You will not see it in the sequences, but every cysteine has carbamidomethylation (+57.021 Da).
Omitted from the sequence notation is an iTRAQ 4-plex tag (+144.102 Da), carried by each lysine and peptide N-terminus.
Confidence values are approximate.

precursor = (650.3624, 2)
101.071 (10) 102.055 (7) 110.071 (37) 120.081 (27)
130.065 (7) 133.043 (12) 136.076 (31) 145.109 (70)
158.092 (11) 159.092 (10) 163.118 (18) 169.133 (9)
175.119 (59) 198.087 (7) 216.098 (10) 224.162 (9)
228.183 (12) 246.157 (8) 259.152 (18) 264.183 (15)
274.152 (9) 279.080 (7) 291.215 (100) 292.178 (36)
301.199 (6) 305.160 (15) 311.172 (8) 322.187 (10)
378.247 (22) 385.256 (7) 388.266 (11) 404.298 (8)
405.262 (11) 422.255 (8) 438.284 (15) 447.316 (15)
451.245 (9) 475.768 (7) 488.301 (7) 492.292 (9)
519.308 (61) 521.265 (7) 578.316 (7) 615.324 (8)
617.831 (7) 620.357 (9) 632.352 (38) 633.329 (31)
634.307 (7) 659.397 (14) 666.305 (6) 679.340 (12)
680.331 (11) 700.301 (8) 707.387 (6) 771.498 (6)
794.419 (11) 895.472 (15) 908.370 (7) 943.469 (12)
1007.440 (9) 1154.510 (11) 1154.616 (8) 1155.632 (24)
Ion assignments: 291.22 -> y(1); 422.26 -> y(2); 519.31 -> y(3); 620.36 -> y(4); 707.39 -> y(5); 794.42 -> y(6); 895.47 -> y(7); 292.18 -> b(1); 405.26 -> b(2); 488.30 -> b(3)-H2O; 264.18 -> a(1); 120.08 -> F immonium; 145.11 -> whole tag
Sequence: FITSSTPMK (99%)
Precursor mass error: -3.5 ppm
Share of listed intensity explained: 36%
Bond coverage: 8 of 8
Protein: FAD-dependent oxidoreductase domain-containing protein 1 (Foxred1, Q3TQB2)
Position in protein: 247-255
Protein's organism: Mus musculus
Observed mass: 1298.710 Da
Order not shown by the fragments: none

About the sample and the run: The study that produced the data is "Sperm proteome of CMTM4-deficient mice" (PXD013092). Organism(s): Mus musculus. The sample: material: sperm; itraq mix: Cmtm4 knockout and wild type. The protein sample was treated with trypsin for digestion. Mass spectrometer: Q Exactive.